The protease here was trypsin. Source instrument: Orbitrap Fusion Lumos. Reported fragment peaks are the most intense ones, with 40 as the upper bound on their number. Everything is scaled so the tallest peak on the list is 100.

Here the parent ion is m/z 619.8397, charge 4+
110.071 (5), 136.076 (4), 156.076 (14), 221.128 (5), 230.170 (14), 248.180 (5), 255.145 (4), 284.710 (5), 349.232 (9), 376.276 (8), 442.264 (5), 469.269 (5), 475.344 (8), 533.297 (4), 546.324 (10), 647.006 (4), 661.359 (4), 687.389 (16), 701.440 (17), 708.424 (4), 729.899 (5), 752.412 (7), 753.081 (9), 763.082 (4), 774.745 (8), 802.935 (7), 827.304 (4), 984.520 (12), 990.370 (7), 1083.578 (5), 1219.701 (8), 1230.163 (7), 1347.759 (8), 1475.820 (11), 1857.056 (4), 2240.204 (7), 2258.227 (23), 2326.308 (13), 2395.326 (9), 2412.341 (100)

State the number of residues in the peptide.
The peptide is 16 residues long.

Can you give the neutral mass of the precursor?
From (m/z − 1.00728) × 4 we get 2475.330 Da.

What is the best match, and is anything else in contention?
(+229.16)-RPLEM(+15.99)EQQQAYRPEVK(+229.16) (very high, 99%)

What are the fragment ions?
mz,ion
136.076,Y immonium
230.170,tag ion
376.276,y1
475.344,y2
546.324,y7^2
701.440,y4
708.424,b4-NH3
729.899,y10-NH3^2
802.935,y11^2
1219.701,y8
1347.759,y9
1475.820,y10

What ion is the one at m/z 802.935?
m/z 802.935 represents y11^2, namely the last 11 residues (EQQQAYRPEVK), charge 2+.